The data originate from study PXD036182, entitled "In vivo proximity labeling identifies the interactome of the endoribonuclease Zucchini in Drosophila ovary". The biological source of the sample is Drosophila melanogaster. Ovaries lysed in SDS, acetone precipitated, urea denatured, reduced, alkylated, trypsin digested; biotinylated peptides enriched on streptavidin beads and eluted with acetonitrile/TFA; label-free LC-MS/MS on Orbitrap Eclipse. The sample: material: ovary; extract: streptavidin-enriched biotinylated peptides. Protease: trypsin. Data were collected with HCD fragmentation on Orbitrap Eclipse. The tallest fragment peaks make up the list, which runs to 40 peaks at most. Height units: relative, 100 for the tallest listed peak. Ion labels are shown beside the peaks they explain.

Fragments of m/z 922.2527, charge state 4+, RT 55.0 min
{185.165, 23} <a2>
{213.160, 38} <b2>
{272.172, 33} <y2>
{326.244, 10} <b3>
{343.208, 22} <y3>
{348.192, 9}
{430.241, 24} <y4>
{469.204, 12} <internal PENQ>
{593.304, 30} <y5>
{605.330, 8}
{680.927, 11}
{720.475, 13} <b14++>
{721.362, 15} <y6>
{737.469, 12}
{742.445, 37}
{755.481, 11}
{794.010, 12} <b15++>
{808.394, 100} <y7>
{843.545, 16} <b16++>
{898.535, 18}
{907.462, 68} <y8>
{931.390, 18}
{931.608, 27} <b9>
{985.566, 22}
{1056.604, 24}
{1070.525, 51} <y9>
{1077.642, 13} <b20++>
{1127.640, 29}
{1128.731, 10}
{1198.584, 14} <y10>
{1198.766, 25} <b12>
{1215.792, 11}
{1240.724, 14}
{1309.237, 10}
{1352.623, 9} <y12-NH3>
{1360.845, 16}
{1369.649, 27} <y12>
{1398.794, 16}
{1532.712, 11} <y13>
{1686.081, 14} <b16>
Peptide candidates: {"VILPIRPAAPVAKLFVPENQYGNQYVSQYSAPR": "99%"}
Chemical formula: C171H265N45O46
Mass error: +1.0 ppm
Backbone bonds with an ion: 18 of 32
Neutral mass: 3684.982 Da
Residues whose order the peaks leave open: V1-I2, P4-A9, P10-A12, K13-L14, P17-Q20, G22-N23, P32-R33
Another precursor seems to contribute: YALVSAIAASGVPALVQSK, 2+, precursor 923.03. Ions: 348.19 b3 | 605.33 b6 | 742.45 y7 | 898.54 y9 | 985.57 y10 | 1056.60 y11 | 1127.64 y12 | 1240.72 y13 | 1398.79 y15